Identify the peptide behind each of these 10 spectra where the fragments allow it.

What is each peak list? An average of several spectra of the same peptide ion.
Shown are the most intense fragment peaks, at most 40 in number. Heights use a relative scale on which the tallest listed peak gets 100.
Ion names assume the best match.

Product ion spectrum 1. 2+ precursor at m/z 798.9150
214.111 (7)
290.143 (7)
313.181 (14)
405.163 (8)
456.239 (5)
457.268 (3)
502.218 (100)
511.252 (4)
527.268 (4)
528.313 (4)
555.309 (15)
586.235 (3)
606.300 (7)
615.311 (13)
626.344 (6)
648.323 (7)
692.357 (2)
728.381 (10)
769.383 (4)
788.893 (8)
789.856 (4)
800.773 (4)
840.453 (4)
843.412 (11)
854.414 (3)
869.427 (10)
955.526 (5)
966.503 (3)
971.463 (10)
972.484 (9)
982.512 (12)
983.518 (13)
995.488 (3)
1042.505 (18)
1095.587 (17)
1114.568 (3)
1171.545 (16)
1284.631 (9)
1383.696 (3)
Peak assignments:
290.143 → y2
313.181 → b3
405.163 → y3
456.239 → int. NVIE
502.218 → y4
555.309 → b5
615.311 → y5
626.344 → b6
692.357 → y12^2+
728.381 → y6
843.412 → y7
869.427 → b8
971.463 → y8
982.512 → b9
983.518 → b9 iso1
1042.505 → y9
1095.587 → b10
1171.545 → y10
1284.631 → y11
1383.696 → y12
Match: VNVIEAQDLIPN(deam)DR (confidence 99%)
Elemental formula: C68H113N19O25; Intensity explained: 77%; Backbone bonds with an ion: 11 of 13; Order not shown by the fragments: V1-N2, D13-R14

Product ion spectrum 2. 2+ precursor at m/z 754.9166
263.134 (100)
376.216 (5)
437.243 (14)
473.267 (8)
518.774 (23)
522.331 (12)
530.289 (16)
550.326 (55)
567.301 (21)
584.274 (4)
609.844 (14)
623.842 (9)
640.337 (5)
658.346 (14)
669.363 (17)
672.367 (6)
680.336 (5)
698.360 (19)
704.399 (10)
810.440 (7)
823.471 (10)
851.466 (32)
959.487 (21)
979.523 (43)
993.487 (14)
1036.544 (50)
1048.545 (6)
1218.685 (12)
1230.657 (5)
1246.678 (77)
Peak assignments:
263.134 → y2
376.216 → y3
437.243 → b4
473.267 → y4
518.774 → b10^2+
522.331 → a5
530.289 → y5
550.326 → b5
567.301 → b11^2+
584.274 → int. PGFQGP
623.842 → b12^2+
658.346 → y6
672.367 → b13^2+
704.399 → b7
823.471 → a8
851.466 → b8
959.487 → y9
979.523 → b9
1036.544 → b10
1218.685 → a12
1246.678 → b12
Match: VVTHLPGFQGPLPF (confidence 99%)
Elemental formula: C74H109N17O17; Intensity explained: 85%; Backbone bonds with an ion: 9 of 13; Order not shown by the fragments: V1-H4, P6-G7

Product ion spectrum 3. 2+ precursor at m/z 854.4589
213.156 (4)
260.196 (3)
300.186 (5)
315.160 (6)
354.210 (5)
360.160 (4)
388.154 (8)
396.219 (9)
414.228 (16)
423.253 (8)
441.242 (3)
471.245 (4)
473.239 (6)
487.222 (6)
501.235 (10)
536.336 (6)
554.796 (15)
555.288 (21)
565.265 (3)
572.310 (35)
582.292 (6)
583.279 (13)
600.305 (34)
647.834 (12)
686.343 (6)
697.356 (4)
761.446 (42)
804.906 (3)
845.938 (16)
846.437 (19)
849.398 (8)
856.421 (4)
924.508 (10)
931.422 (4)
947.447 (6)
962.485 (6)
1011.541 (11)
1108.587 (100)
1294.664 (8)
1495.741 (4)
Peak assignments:
213.156 → b2
260.196 → y2
300.186 → b3
315.160 → int. LSN
388.154 → int. SNW
396.219 → b4-18
414.228 → b4
423.253 → y3
501.235 → int. LSNW
536.336 → y4
554.796 → y9^2+
555.288 → y9^2+ iso1
572.310 → a5
582.292 → b5-18
583.279 → b5-17
600.305 → b5
647.834 → y10^2+
686.343 → int. PSYPQL
697.356 → b6
761.446 → y6
804.906 → y13^2+
845.938 → prec-17^2+
846.437 → prec-17^2+ iso1
924.508 → y7
947.447 → b8
1011.541 → y8
1108.587 → y9
1294.664 → y10
1495.741 → y12
Match: VLSNWPSYPQLYIK (confidence 99%)
Elemental formula: C83H122N18O21; Intensity explained: 89%; Backbone bonds with an ion: 11 of 13; Order not shown by the fragments: P9-Q10, I13-K14

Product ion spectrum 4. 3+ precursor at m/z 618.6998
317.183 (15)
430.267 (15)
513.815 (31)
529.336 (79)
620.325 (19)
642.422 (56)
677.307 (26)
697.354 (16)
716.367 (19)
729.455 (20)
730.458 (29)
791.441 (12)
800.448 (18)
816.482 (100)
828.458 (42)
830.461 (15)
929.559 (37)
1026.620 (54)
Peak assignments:
317.183 → y3
430.267 → y4
513.815 → y10^2+
529.336 → y5
642.422 → y6
697.354 → b8-18
729.455 → y7
800.448 → a9
816.482 → y8
828.458 → b9
929.559 → y9
1026.620 → y10
Match: VAFVGSGPLPLSSLVLAAR (confidence 90%)
Elemental formula: C86H144N22O23; Intensity explained: 80%; Backbone bonds with an ion: 8 of 18; Order not shown by the fragments: V1-L9, A17-R19

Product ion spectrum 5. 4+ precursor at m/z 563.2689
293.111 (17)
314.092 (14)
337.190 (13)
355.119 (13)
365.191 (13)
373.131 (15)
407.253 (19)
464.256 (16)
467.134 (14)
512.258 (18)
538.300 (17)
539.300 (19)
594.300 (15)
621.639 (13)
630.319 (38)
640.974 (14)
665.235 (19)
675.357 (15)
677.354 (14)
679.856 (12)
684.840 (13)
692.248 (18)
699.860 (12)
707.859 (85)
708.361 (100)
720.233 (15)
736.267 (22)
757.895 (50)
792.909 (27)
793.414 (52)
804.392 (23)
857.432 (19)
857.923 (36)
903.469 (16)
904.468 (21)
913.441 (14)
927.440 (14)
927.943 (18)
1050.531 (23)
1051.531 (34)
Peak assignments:
293.111 → b2
365.191 → int. GVAH
407.253 → y3
538.300 → y4
594.300 → y9^2+
675.357 → y5
707.859 → y12^2+
708.361 → y12^2+ iso1
720.233 → b6-17
792.909 → y14^2+
804.392 → y6
857.432 → y15^2+
857.923 → y15^2+ iso1
903.469 → y7
913.441 → y16-17^2+
1050.531 → y8
Match: YEN(deam)EEAVGVAHFVEHMLFK (confidence 99%)
Elemental formula: C103H148N24O31S; Intensity explained: 48%; Backbone bonds with an ion: 11 of 18; Order not shown by the fragments: Y1-E2, N3-E4, A6-V7, G8-A10, L17-K19

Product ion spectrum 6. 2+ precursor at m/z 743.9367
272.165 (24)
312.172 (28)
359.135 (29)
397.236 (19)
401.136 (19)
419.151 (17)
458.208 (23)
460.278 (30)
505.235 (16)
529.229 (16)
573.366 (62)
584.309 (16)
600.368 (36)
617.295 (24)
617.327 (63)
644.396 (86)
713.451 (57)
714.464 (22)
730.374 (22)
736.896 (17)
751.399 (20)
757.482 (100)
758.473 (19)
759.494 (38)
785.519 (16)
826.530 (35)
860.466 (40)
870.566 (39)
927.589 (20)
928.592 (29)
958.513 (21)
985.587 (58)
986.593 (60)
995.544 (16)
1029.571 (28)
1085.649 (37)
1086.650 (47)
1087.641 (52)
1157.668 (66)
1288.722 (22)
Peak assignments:
312.172 → b3-18
419.151 → int. MATD
460.278 → y4
573.366 → y5
617.295 → b6
644.396 → y6
730.374 → b7
757.482 → y7
758.473 → y7 iso1
870.566 → y8
985.587 → y9
986.593 → y9 iso1
1086.650 → y10
1087.641 → y10 iso1
1157.668 → y11
1288.722 → y12
Match: VVMATDLLALTALR (confidence 99%)
Elemental formula: C66H119N17O19S; Intensity explained: 53%; Backbone bonds with an ion: 9 of 13; Order not shown by the fragments: T11-R14

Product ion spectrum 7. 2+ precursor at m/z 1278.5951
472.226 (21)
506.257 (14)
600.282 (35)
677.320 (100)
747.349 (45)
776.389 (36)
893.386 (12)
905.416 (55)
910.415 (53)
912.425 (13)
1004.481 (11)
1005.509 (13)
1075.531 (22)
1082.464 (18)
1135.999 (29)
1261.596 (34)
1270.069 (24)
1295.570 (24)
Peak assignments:
472.226 → b3
506.257 → y4
600.282 → b4
677.320 → y6
747.349 → b5
776.389 → y7
893.386 → b6-17
905.416 → y8
910.415 → b6
1004.481 → y9
1075.531 → y10
1082.464 → b8
1135.999 → y20^2+
1261.596 → y12
1270.069 → prec-17^2+
1295.570 → b10
Match: VWWQFYGDNVGEAVEVGNFDPK (confidence 99%)
Elemental formula: C120H162N28O35; Intensity explained: 95%; Backbone bonds with an ion: 13 of 21; Order not shown by the fragments: V1-W2, G7-D8, N9-V10, G11-E12, G17-N18, F19-K22

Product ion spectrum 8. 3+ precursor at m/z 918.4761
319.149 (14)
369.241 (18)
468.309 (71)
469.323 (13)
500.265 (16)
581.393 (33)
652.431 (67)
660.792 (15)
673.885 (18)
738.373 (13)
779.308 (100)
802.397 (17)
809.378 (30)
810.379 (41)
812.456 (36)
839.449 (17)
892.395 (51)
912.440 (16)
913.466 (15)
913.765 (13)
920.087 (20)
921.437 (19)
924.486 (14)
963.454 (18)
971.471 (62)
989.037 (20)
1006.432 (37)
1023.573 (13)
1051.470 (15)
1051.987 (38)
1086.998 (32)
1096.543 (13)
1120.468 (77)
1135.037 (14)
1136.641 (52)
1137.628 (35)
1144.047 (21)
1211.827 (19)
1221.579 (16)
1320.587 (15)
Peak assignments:
319.149 → y3
369.241 → b4
468.309 → b5
581.393 → b6
652.431 → b7
660.792 → y13^2+
779.308 → y8
809.378 → y16^2+
812.456 → b8
892.395 → y9
912.440 → prec-18^3+
971.471 → y19^2+
1006.432 → y10
1023.573 → b10
1051.470 → y20^2+
1086.998 → y21^2+
1120.468 → y11
1135.037 → y22-17^2+
1136.641 → b11
1137.628 → b11 iso1
1221.579 → y24^2+
1320.587 → y13
Match: VVLGVLAC(cam)PNLPLSSINNIN(deam)GNSSGDK (confidence 80%); VVLGVLAC(cam)PNLPLSSINNINGN(deam)SSGDK (confidence 15%)

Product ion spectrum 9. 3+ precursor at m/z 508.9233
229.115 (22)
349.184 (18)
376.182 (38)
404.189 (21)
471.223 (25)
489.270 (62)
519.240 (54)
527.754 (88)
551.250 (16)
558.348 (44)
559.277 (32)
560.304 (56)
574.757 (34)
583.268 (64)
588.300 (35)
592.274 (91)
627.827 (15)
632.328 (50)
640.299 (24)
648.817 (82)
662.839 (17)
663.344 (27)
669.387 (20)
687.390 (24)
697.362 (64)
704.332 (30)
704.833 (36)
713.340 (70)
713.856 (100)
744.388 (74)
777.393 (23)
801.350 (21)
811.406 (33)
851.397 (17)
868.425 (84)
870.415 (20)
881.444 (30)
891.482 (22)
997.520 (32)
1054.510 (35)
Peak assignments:
229.115 → b2
349.184 → y6^2+
376.182 → y3
489.270 → y4
519.240 → y9-17^2+
527.754 → y9^2+
560.304 → y5
583.268 → y10-18^2+
592.274 → y10^2+
640.299 → y11-17^2+
648.817 → y11^2+
697.362 → y6
704.332 → y12-18^2+
704.833 → y12-18^2+ iso1
713.340 → y12^2+
811.406 → y7
851.397 → y8-17
868.425 → y8
1054.510 → y9
Match: VEIEWGNHALSNR (confidence 99%)
Elemental formula: C66H101N21O21; Intensity explained: 59%; Backbone bonds with an ion: 10 of 12; Order not shown by the fragments: S11-R13

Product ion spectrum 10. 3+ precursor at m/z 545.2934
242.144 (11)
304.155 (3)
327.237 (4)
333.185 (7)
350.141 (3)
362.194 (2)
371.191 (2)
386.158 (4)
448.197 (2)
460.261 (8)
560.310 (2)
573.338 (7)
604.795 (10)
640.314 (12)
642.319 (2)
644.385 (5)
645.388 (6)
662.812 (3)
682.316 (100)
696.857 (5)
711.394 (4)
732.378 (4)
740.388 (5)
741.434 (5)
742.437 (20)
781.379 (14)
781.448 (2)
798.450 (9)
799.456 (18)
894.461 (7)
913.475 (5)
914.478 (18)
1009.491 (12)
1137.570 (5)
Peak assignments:
242.144 → b3
333.185 → y3
350.141 → int. PHD
386.158 → int. AAQD
448.197 → y4
604.795 → y11^2+
640.314 → y12^2+
642.319 → b13-18^2+
682.316 → y6
696.857 → y13^2+
732.378 → y14^2+
740.388 → b8
781.379 → y7
894.461 → y8
1009.491 → y9
1137.570 → y10
Match: VAAIAAQDLVPHDASR (confidence 99%)
Elemental formula: C70H116N22O23; Intensity explained: 62%; Backbone bonds with an ion: 11 of 15; Order not shown by the fragments: V1-A2, P11-H12, A14-R16

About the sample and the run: Biological source: Zea mays. Ion dissociation was performed by CID.